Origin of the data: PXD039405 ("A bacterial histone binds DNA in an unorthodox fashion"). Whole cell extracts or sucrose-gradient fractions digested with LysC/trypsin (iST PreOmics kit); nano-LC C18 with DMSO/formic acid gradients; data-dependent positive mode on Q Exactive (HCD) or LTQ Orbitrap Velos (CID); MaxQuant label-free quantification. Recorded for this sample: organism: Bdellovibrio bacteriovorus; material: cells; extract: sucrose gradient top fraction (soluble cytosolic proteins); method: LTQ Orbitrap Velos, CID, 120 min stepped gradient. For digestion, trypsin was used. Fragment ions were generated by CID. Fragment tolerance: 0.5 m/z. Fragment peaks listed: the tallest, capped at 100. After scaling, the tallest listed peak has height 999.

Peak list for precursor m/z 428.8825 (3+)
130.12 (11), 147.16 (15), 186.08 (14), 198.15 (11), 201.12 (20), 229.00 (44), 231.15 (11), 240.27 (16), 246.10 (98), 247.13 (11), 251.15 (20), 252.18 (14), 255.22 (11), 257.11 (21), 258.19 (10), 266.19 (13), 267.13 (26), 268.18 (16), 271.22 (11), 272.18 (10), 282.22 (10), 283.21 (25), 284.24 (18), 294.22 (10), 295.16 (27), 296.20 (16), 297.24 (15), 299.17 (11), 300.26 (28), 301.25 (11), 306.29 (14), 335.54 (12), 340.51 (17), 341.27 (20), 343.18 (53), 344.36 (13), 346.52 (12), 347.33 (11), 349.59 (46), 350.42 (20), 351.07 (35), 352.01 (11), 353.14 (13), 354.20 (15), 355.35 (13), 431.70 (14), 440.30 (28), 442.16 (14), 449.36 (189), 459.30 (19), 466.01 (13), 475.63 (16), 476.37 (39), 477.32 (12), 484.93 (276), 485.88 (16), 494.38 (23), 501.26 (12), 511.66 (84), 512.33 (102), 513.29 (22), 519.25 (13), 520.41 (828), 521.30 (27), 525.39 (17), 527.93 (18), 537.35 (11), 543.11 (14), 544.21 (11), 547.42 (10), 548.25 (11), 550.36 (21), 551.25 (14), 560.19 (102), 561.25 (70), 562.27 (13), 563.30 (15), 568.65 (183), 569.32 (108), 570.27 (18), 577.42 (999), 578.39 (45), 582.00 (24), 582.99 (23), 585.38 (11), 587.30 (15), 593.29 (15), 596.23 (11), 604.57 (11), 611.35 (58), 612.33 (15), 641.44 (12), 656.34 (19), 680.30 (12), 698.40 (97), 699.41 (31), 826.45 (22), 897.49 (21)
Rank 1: MNAAAQSVDIHK
Probability correct: 0.99
Modifications: none
Matched intensity: 66%
Cleavages seen: 8 of 11
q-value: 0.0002
Source protein: Signal transduction protein (B9G79_09230, A0A1Z3N8D7)
Location: 1-12
Species: Bdellovibrio bacteriovorus
Order not shown by the fragments: D9-K12
Assignments: y4 (512.33); y5 (611.35); y6 (698.40); y7 (826.45); y8 (897.49); y8^2 (449.36); y9^2 (484.93); y10^2 (520.41); y11^2 (577.42); b2 (246.10); y2-17 (267.13); y4-18 (494.38); b2-17 (229.00); y10-18^2 or y10-17^2 (511.66); y11-18^2 or y11-17^2 (568.65); y4 13C (513.29); y5 13C (612.33); y6 13C (699.41)